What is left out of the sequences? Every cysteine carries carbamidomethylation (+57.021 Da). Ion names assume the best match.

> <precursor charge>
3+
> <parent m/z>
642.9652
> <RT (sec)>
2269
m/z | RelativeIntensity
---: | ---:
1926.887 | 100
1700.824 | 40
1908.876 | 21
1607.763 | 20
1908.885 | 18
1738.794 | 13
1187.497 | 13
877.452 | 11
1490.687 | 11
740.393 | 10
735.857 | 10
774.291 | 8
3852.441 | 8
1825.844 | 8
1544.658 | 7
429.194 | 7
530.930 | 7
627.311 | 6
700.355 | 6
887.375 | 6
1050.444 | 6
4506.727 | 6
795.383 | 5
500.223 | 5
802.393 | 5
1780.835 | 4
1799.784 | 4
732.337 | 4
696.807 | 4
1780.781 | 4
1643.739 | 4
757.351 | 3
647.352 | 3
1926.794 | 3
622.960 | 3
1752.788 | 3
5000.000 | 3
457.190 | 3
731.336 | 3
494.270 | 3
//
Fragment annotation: y5 at 627.311 | y6 at 740.393 | y7 at 877.452 | y12 2+ at 735.857 | y13 at 1607.763 | y14 at 1738.794 | y15 at 1825.844 | b4 at 457.190 | b7 at 774.291 | b8 at 887.375 | b9 at 1050.444 | b10 at 1187.497 | b13 at 1544.658 | b14 at 1643.739 | b15 at 1780.781 | y4-H2O at 494.270 | y13-H2O 2+ at 795.383 | a4 at 429.194 | a15 at 1752.788 | precursor at 1926.887
Top candidate: TSMHADMIYHIDEVHK
Estimated probability: 99%
Monoisotopic mass: 1925.8764 Da | Precursor error: -1.4 ppm | Explained intensity: 60% | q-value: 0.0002 | Measured neutral mass: 1925.874 Da | Residues whose order the peaks leave open: A5-M7, D12-E13

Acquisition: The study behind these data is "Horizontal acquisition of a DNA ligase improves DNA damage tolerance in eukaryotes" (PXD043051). Species sampled: Adineta vaga. Experimental condition: material: whole animal soluble protein extract. Proteins were subjected to digestion with trypsin. The instrument was timsTOF Pro.